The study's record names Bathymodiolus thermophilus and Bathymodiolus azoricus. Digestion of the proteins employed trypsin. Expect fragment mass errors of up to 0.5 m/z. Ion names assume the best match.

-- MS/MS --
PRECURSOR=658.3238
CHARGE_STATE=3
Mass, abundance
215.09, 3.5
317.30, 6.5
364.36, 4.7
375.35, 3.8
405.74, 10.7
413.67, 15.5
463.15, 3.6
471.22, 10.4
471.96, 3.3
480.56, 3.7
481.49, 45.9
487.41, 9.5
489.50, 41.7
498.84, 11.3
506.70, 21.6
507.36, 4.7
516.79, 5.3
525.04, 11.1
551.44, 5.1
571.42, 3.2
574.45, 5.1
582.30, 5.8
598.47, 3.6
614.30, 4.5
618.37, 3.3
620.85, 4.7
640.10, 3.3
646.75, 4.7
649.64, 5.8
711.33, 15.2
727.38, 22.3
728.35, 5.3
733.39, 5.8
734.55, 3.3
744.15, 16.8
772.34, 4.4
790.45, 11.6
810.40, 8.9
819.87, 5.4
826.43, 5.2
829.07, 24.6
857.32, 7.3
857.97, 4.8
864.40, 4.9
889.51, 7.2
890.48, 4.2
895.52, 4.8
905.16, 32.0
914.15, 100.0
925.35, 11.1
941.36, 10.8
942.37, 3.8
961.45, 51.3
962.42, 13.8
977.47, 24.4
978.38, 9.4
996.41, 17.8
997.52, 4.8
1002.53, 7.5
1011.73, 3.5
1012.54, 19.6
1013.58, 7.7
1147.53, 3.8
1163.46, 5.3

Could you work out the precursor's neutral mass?
It comes to 1971.950 Da, via (m/z − 1.00728) × 3.

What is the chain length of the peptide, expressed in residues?
The peptide has 18 residues.

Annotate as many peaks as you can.
317.30 [y3 +GIK], 487.41 [y5 +GL], 618.37 [y6 +M], 733.39 [y7 +D], 864.40 [y8 +M], 961.45 [y9 +P], 481.49 [y9++], 516.79 [y10++ +A], 1147.53 [y11 +D], 574.45 [y11++], 614.30 [b5], 727.38 [b6 +L], 364.36 [b6++], 826.43 [b7 +V], 413.67 [b7++], 941.36 [b8 +D], 471.22 [b8++], 1012.54 [b9 +A], 506.70 [b9++], 620.85 [b11++ +PM], 744.15 [b13++ +DM], 772.34 [b14++ +G], 829.07 [b15++ +L], 857.32 [b16++ +G], 914.15 [b17++ +I], 905.16 [b17-H2O++], 728.35 [b6 M+1], 734.55 [y7 M+1], 942.37 [b8 M+1], 962.42 [y9 M+1], 1013.58 [b9 M+1]

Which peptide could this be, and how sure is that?
HSM(ox)ELLVDAPMDMGLGIK
Confidence: 0.98

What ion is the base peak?
m/z 914.15: b17++, the first 17 residues (HSMELLVDAPMDMGLGI), charge 2+.

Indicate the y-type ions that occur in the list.
y3, y5, y6, y7, y8, y9, y10 and y11.

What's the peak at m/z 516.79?
m/z 516.79 corresponds to y10++, i.e. the last 10 residues (APMDMGLGIK), charge 2+.